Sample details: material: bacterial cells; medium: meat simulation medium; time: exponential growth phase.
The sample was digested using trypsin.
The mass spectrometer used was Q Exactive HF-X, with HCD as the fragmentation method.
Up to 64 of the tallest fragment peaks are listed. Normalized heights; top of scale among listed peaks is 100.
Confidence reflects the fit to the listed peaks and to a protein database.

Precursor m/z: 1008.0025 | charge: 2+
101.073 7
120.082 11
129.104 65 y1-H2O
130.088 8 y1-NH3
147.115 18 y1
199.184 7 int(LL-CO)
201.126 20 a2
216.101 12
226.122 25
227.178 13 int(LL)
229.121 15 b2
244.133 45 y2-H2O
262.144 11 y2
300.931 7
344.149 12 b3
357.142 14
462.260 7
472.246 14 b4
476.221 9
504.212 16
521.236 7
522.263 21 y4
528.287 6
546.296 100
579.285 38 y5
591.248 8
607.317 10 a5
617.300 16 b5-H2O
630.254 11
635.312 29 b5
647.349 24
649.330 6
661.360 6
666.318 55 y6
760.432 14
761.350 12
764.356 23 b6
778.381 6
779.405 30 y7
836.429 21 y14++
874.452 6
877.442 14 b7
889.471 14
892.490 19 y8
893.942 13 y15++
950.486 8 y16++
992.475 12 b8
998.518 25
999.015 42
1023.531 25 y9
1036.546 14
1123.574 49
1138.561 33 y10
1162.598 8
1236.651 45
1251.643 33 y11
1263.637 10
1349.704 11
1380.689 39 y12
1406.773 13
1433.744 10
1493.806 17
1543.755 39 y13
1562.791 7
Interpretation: DLDKYELDMLLSGPYDK
Probability correct: 0.99
Other candidates: nothing close
Modifications: none; Molecular formula: C90H139N19O31S; Calculated monoisotopic mass: 2013.9605 Da; Mass error: +14.8 ppm; Share of listed intensity explained: 55%; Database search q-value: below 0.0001; Precursor neutral mass: 2013.990 Da
Likely interfering peptide: QSTGFSGIISFELTPGSSAK, charge 2, m/z 1007.52; its peaks: 216.10: b2; 546.30: y6; 647.35: y7; 760.43: y8; 778.38: b8; 889.47: y9; 1036.55: y10; 1123.57: y11; 1406.77: y14; 1493.81: y15